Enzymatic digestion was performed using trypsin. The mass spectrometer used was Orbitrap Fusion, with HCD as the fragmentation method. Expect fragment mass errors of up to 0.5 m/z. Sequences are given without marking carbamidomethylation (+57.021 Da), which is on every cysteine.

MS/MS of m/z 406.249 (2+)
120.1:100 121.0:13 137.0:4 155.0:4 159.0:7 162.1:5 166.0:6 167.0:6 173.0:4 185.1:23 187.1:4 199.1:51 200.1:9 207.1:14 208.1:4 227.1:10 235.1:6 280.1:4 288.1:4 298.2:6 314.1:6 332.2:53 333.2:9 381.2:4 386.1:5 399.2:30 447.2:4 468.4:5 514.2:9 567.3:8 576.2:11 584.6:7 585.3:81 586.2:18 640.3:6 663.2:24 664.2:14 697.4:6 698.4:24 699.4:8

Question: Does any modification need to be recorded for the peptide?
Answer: Yes. Present: a heavy SILAC label on R7.

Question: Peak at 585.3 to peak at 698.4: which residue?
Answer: The gap amounts to 113.1; the matching residue is leucine or isoleucine (L/I) at residue mass 113.1.

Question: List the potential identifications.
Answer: IIADTLR[Label:13C(6)15N(4)] (secure, 99%)

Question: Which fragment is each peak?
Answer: y5 = 585.3 | a2 = 199.1 | y3 = 399.2 | y6 = 698.4 | y1 = 185.1 | y5 isotope = 586.2 | b2 = 227.1 | y4 or b5 = 514.2 | y5-H2O = 567.3 | y6 isotope = 699.4 | y3-H2O = 381.2

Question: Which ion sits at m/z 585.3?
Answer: The peak at m/z 585.3 is assigned to y5, which represents the last 5 residues (ADTLR), charge 1+.